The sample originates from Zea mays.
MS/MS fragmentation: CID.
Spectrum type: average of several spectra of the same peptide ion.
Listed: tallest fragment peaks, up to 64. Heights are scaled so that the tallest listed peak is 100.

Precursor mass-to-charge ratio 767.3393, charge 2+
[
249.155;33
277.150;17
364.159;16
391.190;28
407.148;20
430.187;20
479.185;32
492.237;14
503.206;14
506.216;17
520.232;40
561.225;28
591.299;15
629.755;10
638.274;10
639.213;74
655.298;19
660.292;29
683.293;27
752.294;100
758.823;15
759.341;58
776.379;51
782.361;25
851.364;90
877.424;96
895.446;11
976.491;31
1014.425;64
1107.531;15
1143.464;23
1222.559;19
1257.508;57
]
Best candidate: YINEYVIC[Carbamidomethyl]N[Deamidated]GC[Carbamidomethyl]K
Assignment confidence: 0.99
Formula: C66H100N16O22S2
Explained intensity: 73%
Cleavages seen: 8 of 11
Labelled peaks: 364.159: y3 | 479.185: y4 | 639.213: y5 | 752.294: y6 | 851.364: y7 | 1014.425: y8 | 1143.464: y9 | 1257.508: y10 | 277.150: b2 | 391.190: b3 | 520.232: b4 | 683.293: b5 | 782.361: b6 | 895.446: b7 | 503.206: b4-17 | 877.424: b7-18 | 249.155: a2 | 492.237: a4 | 655.298: a5 | 407.148: NEY internal | 506.216: NEYV internal